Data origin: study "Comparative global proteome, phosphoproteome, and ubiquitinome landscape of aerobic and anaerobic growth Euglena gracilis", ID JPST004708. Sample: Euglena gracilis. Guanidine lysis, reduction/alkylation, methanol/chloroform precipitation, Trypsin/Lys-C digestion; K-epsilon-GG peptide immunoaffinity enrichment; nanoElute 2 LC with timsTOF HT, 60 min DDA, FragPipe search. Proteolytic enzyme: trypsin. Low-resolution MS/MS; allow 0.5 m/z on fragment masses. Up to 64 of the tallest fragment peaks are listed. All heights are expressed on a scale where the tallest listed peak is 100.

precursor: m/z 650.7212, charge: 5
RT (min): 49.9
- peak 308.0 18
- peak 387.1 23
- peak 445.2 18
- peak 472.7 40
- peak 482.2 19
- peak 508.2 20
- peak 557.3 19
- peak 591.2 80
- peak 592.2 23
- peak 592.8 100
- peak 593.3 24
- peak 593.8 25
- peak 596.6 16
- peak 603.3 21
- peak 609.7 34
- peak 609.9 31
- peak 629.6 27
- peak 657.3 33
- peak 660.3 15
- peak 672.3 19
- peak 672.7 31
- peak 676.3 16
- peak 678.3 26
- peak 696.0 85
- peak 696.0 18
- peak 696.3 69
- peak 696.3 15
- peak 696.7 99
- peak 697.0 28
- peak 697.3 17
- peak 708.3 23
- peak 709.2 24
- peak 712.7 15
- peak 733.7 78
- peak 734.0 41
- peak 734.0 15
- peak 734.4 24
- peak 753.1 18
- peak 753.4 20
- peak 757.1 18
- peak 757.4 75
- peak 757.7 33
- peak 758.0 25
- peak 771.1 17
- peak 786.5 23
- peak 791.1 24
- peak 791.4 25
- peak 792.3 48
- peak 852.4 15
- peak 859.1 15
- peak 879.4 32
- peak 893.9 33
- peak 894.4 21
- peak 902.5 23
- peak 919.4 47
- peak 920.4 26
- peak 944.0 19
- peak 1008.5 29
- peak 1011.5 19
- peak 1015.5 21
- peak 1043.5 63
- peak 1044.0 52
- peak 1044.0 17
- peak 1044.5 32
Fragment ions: 591.2 -> b5, 592.2 -> b5 isotope, 592.8 -> y9^2+, 596.6 -> y14^3+, 629.6 -> y15^3+, 657.3 -> y5, 660.3 -> b6-18, 672.7 -> y16^3+, 678.3 -> b6, 696.0 -> y17^3+, 733.7 -> y18^3+, 757.4 -> y19^3+, 791.4 -> y20^3+, 792.3 -> b7, 879.4 -> b8, 893.9 -> y14^2+, 919.4 -> y7, 920.4 -> y7 isotope, 944.0 -> y15^2+, 1008.5 -> y16^2+, 1043.5 -> y17^2+
Candidate sequences:
1. AVC(+57.02)M(+15.99)ISNSTAIAEVFARIDHKFDLM(+15.99)YSK, very strong, 99%
Mods: carbamidomethylation on C3, oxidation on M4 and oxidation on M25; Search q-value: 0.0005; Residues whose order the peaks leave open: A1-I5, F15-D19, H20-K21, F22-D23, L24-K28